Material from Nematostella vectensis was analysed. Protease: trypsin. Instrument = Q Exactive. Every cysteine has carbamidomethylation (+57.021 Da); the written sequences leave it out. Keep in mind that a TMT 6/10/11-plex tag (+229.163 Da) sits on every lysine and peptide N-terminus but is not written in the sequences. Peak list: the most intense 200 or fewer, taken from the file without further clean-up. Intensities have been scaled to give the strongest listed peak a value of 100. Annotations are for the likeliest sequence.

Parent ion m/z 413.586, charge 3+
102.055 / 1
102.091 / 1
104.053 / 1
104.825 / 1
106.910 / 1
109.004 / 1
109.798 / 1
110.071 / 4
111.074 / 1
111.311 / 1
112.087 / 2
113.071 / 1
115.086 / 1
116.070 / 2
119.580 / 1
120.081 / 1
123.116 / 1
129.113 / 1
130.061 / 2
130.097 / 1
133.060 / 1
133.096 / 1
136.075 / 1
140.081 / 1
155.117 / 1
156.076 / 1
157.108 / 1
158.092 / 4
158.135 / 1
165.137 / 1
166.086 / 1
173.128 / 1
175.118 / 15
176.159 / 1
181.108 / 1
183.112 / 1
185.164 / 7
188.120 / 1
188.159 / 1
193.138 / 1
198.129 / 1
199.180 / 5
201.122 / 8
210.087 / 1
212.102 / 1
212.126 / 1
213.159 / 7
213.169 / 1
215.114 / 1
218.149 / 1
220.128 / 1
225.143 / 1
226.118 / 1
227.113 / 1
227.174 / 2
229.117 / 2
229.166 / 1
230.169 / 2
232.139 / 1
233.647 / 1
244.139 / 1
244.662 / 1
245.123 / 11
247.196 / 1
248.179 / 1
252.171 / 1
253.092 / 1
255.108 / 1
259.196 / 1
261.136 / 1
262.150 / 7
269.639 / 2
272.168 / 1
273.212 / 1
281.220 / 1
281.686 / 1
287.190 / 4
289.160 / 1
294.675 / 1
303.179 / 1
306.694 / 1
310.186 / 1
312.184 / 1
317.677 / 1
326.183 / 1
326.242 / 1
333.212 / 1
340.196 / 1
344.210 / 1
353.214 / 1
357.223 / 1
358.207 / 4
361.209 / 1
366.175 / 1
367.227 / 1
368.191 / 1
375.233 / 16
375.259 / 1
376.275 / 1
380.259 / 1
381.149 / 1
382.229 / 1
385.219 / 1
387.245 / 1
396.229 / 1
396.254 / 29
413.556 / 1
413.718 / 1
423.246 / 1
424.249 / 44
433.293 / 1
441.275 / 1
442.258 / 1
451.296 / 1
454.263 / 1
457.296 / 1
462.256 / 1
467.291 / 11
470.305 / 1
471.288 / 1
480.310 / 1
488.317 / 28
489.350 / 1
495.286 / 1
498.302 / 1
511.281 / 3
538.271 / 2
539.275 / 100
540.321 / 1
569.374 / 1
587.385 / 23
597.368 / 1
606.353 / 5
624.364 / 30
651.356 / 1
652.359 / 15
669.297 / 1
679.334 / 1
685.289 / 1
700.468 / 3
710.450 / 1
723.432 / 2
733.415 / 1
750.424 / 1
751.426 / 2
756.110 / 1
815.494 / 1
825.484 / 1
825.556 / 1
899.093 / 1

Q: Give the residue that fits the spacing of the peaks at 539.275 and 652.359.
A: The step is 113.084; leucine or isoleucine (L/I) has residue mass 113.084 and matches it.

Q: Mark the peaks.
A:
mz,ion
175.12,y1
262.15,y2
375.23,y3
188.12,y3^2
488.32,y4
244.66,y4^2
587.39,y5
700.47,y6
815.49,y7
287.19,b1
424.25,b2
539.28,b3
652.36,b4
751.43,b5
157.11,y1-18
158.09,y1-17
244.14,y2-18
245.12,y2-17
357.22,y3-18
358.21,y3-17
470.31,y4-18
471.29,y4-17
569.37,y5-18
261.14,b3-18^2
317.68,b4-18^2
733.42,b5-18
259.20,a1
396.25,a2
511.28,a3
624.36,a4
723.43,a5
173.13,internal IS-28
183.11,internal IS-18
185.16,internal IV-28
199.18,internal II-28
201.12,internal IS
213.16,internal IV
227.17,internal II
229.12,internal DI
253.09,internal HD
326.24,internal IVI
366.18,internal HDI
110.07,immonium H
112.09,immonium R-17
129.11,immonium R
230.17,whole tag
111.07,immonium H 13C

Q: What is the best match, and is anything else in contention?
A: GHDIVIISR (99%)

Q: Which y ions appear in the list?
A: y1, y2, y3, y4, y5, y6 and y7.

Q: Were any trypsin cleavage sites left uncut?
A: Zero missed sites.